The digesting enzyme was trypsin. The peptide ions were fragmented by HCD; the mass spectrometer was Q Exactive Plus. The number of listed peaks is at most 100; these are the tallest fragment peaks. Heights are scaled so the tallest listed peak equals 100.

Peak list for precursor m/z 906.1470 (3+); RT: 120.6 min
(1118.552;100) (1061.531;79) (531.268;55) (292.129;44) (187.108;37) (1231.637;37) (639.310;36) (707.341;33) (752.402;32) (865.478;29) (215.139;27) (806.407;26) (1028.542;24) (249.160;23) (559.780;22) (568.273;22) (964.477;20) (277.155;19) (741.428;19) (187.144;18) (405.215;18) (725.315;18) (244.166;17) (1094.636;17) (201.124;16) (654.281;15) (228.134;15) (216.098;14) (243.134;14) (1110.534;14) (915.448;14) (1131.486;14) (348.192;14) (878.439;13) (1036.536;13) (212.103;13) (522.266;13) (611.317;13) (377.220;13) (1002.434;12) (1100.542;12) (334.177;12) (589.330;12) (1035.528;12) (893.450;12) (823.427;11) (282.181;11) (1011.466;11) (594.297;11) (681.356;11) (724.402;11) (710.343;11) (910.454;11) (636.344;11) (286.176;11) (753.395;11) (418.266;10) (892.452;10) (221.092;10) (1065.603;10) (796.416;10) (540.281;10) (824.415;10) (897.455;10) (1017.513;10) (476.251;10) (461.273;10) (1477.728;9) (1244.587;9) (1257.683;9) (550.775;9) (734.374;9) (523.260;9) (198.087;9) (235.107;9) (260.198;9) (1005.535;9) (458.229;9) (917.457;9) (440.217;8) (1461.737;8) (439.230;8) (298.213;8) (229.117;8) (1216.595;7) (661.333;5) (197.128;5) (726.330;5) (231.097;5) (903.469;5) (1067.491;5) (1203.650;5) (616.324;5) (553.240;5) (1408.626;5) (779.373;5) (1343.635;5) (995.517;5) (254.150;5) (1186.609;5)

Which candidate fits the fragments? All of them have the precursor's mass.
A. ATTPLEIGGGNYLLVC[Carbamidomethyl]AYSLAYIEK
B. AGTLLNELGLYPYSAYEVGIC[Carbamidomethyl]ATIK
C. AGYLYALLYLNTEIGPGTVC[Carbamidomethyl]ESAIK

The peptide is AGYLYALLYLNTEIGPGTVC[Carbamidomethyl]ESAIK (C).

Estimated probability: 0.90
Peak annotations:
* 1118.552 = y11
* 1061.531 = y10
* 531.268 = y10++
* 292.129 = b3
* 1231.637 = y12
* 639.310 = b6
* 707.341 = y6
* 752.402 = b7
* 865.478 = b8
* 215.139 = internal EI-CO
* 806.407 = y7
* 1028.542 = b9
* 249.160 = internal YL-CO
* 559.780 = y11++
* 568.273 = b5
* 964.477 = y9
* 277.155 = internal YL
* 405.215 = b4
* 201.124 = y4-NH3++
* 228.134 = internal LN
* 216.098 = internal NT
* 243.134 = internal EI
* 348.192 = internal LYA
* 212.103 = internal GPG
* 522.266 = y10-H2O++
* 611.317 = a6
* 377.220 = a4
* 1100.542 = y11-H2O
* 334.177 = internal GYL
* 724.402 = a7
* 418.266 = y4
* 221.092 = internal GY
* 540.281 = a5
* 461.273 = internal LYAL
* 550.775 = y11-H2O++
* 198.087 = internal NT-H2O
* 235.107 = internal YA
* 260.198 = y2
* 917.457 = y17-H2O++
* 440.217 = internal YLY
* 1461.737 = y14
* 298.213 = internal ALL
* 231.097 = internal TE
* 616.324 = y12++
* 779.373 = y15-H2O++
* 1343.635 = y13-NH3